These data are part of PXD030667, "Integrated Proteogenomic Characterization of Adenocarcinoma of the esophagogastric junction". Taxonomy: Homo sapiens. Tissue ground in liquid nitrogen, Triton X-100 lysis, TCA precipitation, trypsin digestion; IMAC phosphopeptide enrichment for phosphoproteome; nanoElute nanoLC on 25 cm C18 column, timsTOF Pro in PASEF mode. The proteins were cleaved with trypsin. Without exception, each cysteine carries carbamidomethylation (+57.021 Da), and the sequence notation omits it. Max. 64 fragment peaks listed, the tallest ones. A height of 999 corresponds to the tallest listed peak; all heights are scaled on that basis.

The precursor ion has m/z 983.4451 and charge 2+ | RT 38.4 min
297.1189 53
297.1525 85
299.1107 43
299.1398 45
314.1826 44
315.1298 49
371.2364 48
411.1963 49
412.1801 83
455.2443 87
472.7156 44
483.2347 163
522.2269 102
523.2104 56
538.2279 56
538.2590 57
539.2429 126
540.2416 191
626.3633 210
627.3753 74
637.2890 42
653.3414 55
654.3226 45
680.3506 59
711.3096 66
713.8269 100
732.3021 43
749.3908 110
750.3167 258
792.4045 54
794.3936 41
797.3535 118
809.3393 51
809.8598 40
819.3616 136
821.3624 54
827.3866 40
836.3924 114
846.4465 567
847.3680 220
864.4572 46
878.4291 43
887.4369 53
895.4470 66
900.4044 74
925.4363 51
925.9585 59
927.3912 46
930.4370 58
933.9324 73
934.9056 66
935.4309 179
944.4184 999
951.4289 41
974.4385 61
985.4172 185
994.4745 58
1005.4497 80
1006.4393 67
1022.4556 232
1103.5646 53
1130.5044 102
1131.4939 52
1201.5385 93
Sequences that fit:
1. QADPQPQAWPPPDS[Phospho]PVR [99%]
PTMs: phosphorylation on S14; Monoisotopic mass: 1964.8782 Da; Error: -1.3 ppm; Intensity explained: 63%; Bonds covered: 11 of 16; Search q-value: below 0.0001; Protein match: KN motif and ankyrin repeat domain-containing protein 2 (KANK2, Q63ZY3); Protein positions: 310-326; Species: Homo sapiens
Assignments:
  297.1189 b3-H2O
  297.1525 internal PQA
  315.1298 b3
  371.2364 y3
  412.1801 b4
  472.7156 y8++
  483.2347 internal PQAW
  522.2269 b5-H2O
  523.2104 b5-NH3
  538.2279 y4
  540.2416 b5
  637.2890 b6
  713.8269 y12++
  732.3021 y6-H2O
  749.3908 y7-H3PO4
  750.3167 y6
  819.3616 b8-NH3
  836.3924 b8
  846.4465 y8-H3PO4
  847.3680 y7
  927.3912 y8-NH3
  944.4184 y8
  974.4385 prec-H2O++
  994.4745 a9
  1005.4497 b9-NH3
  1022.4556 b9
  1103.5646 y10-H3PO4
  1130.5044 y9
  1201.5385 y10